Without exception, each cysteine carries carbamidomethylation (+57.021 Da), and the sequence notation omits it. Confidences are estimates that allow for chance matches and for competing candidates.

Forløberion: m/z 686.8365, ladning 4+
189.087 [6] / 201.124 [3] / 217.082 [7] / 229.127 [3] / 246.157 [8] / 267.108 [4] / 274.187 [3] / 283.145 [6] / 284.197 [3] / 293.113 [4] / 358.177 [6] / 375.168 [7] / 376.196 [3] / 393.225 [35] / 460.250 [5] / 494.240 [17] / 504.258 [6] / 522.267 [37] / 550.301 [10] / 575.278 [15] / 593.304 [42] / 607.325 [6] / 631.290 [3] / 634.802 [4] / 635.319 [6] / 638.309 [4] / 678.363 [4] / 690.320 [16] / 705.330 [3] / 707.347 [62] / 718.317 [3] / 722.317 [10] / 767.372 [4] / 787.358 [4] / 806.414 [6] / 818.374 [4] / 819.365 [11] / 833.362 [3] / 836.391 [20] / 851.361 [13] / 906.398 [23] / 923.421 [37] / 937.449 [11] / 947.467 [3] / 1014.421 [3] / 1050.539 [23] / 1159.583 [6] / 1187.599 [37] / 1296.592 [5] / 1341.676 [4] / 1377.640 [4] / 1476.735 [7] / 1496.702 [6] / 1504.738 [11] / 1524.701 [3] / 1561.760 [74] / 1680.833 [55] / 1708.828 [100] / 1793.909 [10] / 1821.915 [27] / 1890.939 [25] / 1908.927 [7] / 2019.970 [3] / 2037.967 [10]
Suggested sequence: IAVEHGAQMIHPGYGFLSENAEFAR
Estimated confidence: very high
Modifications: none
Chemical formula: C123H182N34O36S
Theoretical neutral mass: 2743.3177 Da
Intensity explained: 84%
Bond coverage: 19 of 24
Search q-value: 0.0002
Protein: Pyruvate carboxylase (SMACR_05967, A0A8S8ZUM7)
Observed mass: 2743.317 Da
Order not fixed by the main ion series: I1-V3, E4-H5, P12-G13, A24-R25
Ions assigned: 189.087 SE-CO internal, 201.124 LS internal, 217.082 SE internal, 229.127 y2-NH3, 246.157 y2, 267.108 EH internal, 284.197 b3, 375.168 PGYG internal, 376.196 y3-NH3, 393.225 y3, 504.258 y4-H2O, 522.267 y4, 550.301 b5, 593.304 y5, 607.325 b6, 635.319 PGYGFL internal, 678.363 b7, 690.320 y6-NH3, 707.347 y6, 806.414 b8, 818.374 y7-H2O, 819.365 y7-NH3, 836.391 y7, 906.398 y8-NH3, 923.421 y8, 937.449 b9, 1050.539 b10, 1187.599 b11, 1341.676 b13, 1476.735 a14, 1504.738 b14, 1561.760 b15, 1680.833 a16, 1708.828 b16, 1793.909 a17, 1821.915 b17, 1890.939 b18-H2O, 1908.927 b18, 2019.970 b19-H2O

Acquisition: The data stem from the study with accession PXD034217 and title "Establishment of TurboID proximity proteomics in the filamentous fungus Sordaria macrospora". Derived from Sordaria macrospora. Experimental condition: material: mycelium; medium: Sordaria Westergaard's medium with 50 nM biotin and 40 mg/L arginine; time: 4 days growth; treatment: biotin boost 10 µM, 30 min; extract: biotin affinity purification (Strep-Tactin). Digestion: trypsin. Instrument | Q Exactive HF. Fragment m/z values are singly charged equivalents where a charge could be assigned, and as recorded otherwise.